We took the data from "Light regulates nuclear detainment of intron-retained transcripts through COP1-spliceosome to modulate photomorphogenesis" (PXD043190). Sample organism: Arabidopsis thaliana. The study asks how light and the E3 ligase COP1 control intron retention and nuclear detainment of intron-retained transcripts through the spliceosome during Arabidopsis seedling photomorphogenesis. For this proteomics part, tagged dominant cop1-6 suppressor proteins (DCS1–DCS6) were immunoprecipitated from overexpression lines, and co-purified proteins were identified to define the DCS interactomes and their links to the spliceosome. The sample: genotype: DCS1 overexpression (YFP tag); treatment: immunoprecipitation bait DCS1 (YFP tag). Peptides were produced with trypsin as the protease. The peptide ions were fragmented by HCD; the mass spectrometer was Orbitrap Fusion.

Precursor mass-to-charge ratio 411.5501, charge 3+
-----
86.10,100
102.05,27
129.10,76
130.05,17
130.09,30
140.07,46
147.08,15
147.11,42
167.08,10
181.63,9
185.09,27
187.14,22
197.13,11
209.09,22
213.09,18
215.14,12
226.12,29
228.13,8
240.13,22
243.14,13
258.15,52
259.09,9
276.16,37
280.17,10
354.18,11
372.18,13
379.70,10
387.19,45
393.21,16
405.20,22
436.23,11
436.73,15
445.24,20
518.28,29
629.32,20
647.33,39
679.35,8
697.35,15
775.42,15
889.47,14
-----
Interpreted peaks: 147.11 (y1 +K) | 276.16 (y2 +E) | 405.20 (y3 +E) | 518.28 (y4 +I) | 647.33 (y5 +E) | 775.42 (y6 +K) | 889.47 (y7 +N) | 445.24 (y7^2) | 129.10 (y1-18) | 130.09 (y1-17) | 258.15 (y2-18) | 387.19 (y3-18) | 629.32 (y5-18) | 379.70 (y6-17^2) | 436.23 (y7-18^2) | 436.73 (y7-17^2) | 213.09 (b2-18) | 697.35 (b6-18) | 102.05 (a1) | 187.14 (int TI-28) | 197.13 (int TI-18) | 215.14 (int TI) | 228.13 (int IN) | 259.09 (int EE) | 86.10 (Imm-L/I)
Plausible peptides: {"ETINKEIEEK": "confident"}
Mods: none; Chemical formula: C52H89N13O21; Error: -0.9 ppm; Explained intensity: 72%; Bonds covered: 7 of 9; Neutral mass: 1231.628 Da